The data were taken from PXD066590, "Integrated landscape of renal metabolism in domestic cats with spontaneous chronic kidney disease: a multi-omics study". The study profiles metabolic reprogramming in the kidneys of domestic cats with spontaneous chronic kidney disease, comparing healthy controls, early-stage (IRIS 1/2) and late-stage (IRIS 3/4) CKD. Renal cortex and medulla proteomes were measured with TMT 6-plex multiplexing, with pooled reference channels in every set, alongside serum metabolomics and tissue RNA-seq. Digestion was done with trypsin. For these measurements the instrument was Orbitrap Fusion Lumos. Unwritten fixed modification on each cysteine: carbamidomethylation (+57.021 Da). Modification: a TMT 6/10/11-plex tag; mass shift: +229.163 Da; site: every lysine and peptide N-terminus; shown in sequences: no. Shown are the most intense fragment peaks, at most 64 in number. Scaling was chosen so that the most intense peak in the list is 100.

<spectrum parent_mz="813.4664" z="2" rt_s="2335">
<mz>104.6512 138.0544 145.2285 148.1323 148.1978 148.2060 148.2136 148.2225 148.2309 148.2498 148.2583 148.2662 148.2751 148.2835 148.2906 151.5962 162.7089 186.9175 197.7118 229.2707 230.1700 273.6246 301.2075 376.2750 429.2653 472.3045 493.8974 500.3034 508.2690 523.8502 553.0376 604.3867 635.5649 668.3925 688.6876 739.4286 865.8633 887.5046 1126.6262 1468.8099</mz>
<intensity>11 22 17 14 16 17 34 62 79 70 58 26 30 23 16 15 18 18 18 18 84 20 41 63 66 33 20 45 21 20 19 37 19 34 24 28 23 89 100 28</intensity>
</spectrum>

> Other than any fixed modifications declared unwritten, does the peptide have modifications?
No modification to report.

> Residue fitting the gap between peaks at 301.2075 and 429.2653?
The distance between the peaks is 128.0578, which fits the residue mass of glutamine (Q), 128.0586.

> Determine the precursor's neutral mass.
It is 1624.918 Da, since (m/z − 1.00728) × 2 gives that value.

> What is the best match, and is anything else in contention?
{"AQAPAAPADEVK": "firm, 99%"}

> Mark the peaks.
230.17 is intact tag; 301.21 is b1; 376.28 is y1; 429.27 is b2; 472.30 is a3; 500.30 is b3; 604.39 is y3; 668.39 is b5; 739.43 is b6; 887.50 is y6; 1126.63 is y9

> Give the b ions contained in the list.
b1, b2, b3, b5 and b6.

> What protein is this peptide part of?
Brain abundant membrane attached signal protein 1 (BASP1, A0ABI7YMM6), residues 214 to 225.